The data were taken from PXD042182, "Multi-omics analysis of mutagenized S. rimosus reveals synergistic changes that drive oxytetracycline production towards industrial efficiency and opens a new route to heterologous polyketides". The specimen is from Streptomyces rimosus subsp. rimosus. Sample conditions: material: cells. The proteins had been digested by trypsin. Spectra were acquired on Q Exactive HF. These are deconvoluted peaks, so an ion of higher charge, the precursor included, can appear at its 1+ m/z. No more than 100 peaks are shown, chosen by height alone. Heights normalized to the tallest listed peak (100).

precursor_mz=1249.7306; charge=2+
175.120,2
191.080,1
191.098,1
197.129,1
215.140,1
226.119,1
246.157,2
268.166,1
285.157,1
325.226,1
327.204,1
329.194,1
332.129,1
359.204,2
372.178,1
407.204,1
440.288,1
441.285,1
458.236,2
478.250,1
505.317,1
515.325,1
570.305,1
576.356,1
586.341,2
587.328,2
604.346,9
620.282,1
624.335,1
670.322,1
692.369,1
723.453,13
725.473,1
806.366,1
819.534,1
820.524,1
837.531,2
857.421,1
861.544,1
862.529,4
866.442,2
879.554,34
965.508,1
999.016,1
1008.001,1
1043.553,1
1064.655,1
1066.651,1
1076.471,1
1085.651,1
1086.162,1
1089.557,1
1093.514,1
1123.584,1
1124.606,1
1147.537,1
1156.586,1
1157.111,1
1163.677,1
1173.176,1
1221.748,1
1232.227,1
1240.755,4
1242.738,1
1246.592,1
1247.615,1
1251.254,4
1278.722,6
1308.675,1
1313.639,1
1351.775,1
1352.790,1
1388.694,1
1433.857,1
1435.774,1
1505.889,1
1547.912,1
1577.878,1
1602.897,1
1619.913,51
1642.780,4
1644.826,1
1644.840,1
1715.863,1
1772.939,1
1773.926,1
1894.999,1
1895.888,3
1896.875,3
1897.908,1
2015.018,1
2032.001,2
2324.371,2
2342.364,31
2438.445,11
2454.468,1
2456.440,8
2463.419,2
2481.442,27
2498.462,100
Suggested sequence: GGVILIAATNRPDILDPALLRPGR
ID confidence: 0.60
Fragment assignments:
175.120  y1
327.204  b4
329.194  y3
440.288  b5
862.529  y8-NH3
879.554  y8
1066.651  b11
1085.651  b21++
1086.162  b21++ iso1
1278.722  b13
1602.897  b16-NH3
1619.913  b16
2324.371  b23
2498.462  precursor